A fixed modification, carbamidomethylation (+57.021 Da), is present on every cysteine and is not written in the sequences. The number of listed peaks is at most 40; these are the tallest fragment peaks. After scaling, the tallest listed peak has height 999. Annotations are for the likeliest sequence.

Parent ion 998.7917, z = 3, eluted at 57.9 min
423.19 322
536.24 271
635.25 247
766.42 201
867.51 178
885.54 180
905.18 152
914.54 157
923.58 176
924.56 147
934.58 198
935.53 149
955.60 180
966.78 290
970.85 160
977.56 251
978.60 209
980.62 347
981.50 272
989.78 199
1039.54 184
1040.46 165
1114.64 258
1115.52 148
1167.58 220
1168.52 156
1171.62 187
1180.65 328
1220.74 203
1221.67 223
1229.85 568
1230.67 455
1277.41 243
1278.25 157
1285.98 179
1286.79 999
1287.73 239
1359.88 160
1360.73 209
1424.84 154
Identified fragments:
423.19 y3 +M(+15.99)EK
536.24 y4 +L
635.25 y5 +V
766.42 y6 +M
1039.54 y8 +CL
1167.58 y9 +Q
914.54 b16++
1180.65 b20++
1229.85 b21++ +V
1286.79 b22++ +L
1424.84 b24++ +M(+15.99)E
1171.62 b20-H2O++
1168.52 y9 M+1
Best match: SEGAHSYEFFQ(+0.98)TSELLQCLMVLM(+15.99)EK
Confidence: 55%
Alternative assignments: SEGAHSYEFFQTSELLQ(+0.98)CLMVLM(+15.99)EK 15%
Too few site-determining ions to place the modification firmly.

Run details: Sample conditions: run type: standard; material: synthetic tryptic peptide pool. The mass spectrometer used was Orbitrap Fusion ETD, with CID as the fragmentation method. Fragment m/z values are accurate only to about 0.5. These are synthetic peptides, not a digest.